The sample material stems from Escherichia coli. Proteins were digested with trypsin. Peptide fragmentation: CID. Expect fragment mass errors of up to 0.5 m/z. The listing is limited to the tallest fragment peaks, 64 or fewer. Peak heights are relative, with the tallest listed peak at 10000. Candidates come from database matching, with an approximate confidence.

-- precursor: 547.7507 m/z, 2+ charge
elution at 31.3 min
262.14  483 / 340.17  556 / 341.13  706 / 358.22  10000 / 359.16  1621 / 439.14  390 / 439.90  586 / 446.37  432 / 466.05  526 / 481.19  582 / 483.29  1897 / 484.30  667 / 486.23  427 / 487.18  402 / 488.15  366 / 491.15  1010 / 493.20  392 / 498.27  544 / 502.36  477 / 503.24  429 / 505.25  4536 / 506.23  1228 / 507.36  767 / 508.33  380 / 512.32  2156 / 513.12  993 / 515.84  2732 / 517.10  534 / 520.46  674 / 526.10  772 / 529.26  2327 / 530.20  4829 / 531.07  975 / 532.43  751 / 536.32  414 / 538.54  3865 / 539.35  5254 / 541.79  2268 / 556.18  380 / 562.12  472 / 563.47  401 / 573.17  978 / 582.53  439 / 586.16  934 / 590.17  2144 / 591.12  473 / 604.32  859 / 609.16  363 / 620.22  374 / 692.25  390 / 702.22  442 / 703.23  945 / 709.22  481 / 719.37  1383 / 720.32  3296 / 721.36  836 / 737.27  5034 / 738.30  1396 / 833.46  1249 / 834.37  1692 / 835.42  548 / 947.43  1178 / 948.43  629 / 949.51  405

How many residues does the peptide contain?
It contains 9 residues.

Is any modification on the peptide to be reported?
Affirmative: oxidation on M1.

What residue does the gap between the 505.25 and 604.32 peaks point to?
The residue matching the gap of 99.07 is valine (V), residue mass 99.07.

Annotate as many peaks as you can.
{"y3 +PNK": 358.22, "y4 +F": 505.25, "y5 +V": 604.32, "y6 +D": 719.37, "y7 +N": 833.46, "y8 +N": 947.43, "b2 +M(ox)N": 262.14, "b4 +ND": 491.15, "b5 +V": 590.17, "b6 +F": 737.27, "b7 +P": 834.37, "b8 +N": 948.43, "y3-H2O": 340.17, "y3-NH3": 341.13, "b5-NH3": 573.17, "precursor-H2O^2+": 538.54, "y4 13C": 506.23, "b5 13C": 591.12, "b6 13C": 738.30, "b7 13C": 835.42, "b8 13C": 949.51}

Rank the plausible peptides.
* M(ox)NNDVFPNK [99%]

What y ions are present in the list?
y3, y4, y5, y6, y7 and y8.

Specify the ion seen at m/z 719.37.
The peak at m/z 719.37 belongs to y6, i.e. the last 6 residues (DVFPNK), charge 1+.